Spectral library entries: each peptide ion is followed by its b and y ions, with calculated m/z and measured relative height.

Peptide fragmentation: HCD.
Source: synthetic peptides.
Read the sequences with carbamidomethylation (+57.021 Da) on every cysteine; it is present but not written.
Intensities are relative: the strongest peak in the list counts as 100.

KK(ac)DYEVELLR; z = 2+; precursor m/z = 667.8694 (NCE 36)
175.119 30 y1
288.203 7 y2
299.208 19 b2
401.287 20 y3
414.235 9 b3
530.330 14 y4
577.298 2 b4
603.822 1 y9++
629.398 31 y5
706.341 4 b5
758.441 23 y6
805.409 3 b6
921.504 58 y7
934.452 4 b7
1036.531 100 y8
1047.536 3 b8
1206.636 66 y9

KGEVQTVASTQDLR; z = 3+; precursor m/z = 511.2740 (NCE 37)
175.119 21 y1
186.124 2 b2
266.148 3 y4++
271.650 8 b5++
288.203 100 y2
315.166 7 b3
316.672 2 y5++
322.174 6 b6++
403.230 15 y3
414.235 22 b4
531.289 20 y4
542.293 19 b5
632.336 17 y5
643.341 36 b6
702.360 2 y13++
719.368 37 y6
742.409 10 b7
790.405 56 y7
813.446 3 b8
889.474 3 y8
990.521 2 y9

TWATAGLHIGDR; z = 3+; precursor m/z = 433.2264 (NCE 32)
175.119 42 y1
288.134 52 b2
290.146 3 y2
299.159 67 y5++
347.167 64 y3
355.701 12 y6++
359.171 3 b3
384.212 42 y7++
419.730 74 y8++
460.251 82 y4
470.254 64 y9++
505.773 86 y10++
562.280 3 b11++
597.310 100 y5
598.812 3 y11++
710.394 17 y6
767.416 64 y7
838.453 61 y8
939.501 12 y9
1010.538 5 y10

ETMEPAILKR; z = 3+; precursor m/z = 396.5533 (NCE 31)
175.119 28 y1
208.653 2 y3++
231.098 2 b2
265.195 5 y4++
300.713 11 y5++
303.214 20 y2
349.240 100 y6++
413.761 2 y7++
416.298 53 y3
479.281 2 y8++
529.382 43 y4
600.419 51 y5
697.472 52 y6
826.515 5 y7

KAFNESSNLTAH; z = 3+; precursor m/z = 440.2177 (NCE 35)
156.077 100 y1
200.139 10 b2
221.126 2 y4++
227.114 41 y2
295.650 2 b5++
328.162 41 y3
339.166 2 b6++
347.208 12 b3
365.180 2 y7++
441.246 20 y4
461.251 12 b4
555.289 12 y5
590.293 18 b5
642.321 11 y6
677.325 4 b6
729.353 4 y7
764.357 3 b7
878.400 4 b8

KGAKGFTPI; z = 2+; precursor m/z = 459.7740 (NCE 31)
132.102 5 y1
186.124 2 b2
229.155 100 y2
257.161 3 b3
330.202 4 y3
331.697 3 y6++
385.256 3 b4
394.227 8 b8++
534.292 2 y5
589.346 5 b6
662.387 7 y6
690.393 35 b7
733.424 1 y7
790.446 5 y8

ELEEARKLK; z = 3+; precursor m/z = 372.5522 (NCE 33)
147.113 84 y1
243.134 9 b2
260.197 20 y2
272.700 3 y4++
308.219 41 y5++
372.740 51 y6++
388.292 6 y3
437.261 100 y7++
485.272 14 b8++
493.803 11 y8++
544.393 6 y4
615.430 33 y5
744.473 19 y6
873.515 7 y7

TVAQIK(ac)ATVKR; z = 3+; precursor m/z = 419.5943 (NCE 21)
175.119 1 y1
201.123 13 b2
272.160 1 b3
372.740 3 y6++
429.282 8 y7++
493.311 6 y8++
503.330 1 y4
528.830 100 y9++
574.367 3 y5
578.364 4 y10++
744.473 3 y6
857.557 3 y7

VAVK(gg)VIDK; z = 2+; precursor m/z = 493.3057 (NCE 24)
147.113 12 y1
171.113 61 b2
262.140 25 y2
270.181 10 b3
358.719 2 y5++
375.224 12 y3
408.253 69 y6++
443.771 27 y7++
474.292 21 y4
512.319 10 b4
611.388 10 b5
716.430 57 y5
724.472 17 b6
815.499 100 y6
839.499 10 b7
886.536 50 y7

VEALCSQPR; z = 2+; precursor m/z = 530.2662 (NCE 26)
229.118 60 b2
272.172 16 y2
300.155 42 b3
324.150 7 y5++
380.692 6 y6++
400.230 5 y3
413.239 6 b4
416.211 8 y7++
480.732 4 y8++
487.262 26 y4
573.270 2 b5
647.293 68 y5
760.377 37 y6
788.361 2 b7
831.414 100 y7
960.457 13 y8

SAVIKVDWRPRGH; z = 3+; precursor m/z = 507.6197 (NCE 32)
159.076 22 b2
258.145 33 b3
311.680 2 y5++
369.199 2 y3
371.229 3 b4
404.720 87 y6++
462.233 9 y7++
511.768 42 y8++
575.815 100 y9++
576.830 11 b10++
598.392 2 b6
622.353 1 y5
632.357 90 y10++
681.891 33 y11++
713.419 7 b7
717.410 2 y12++
808.432 4 y6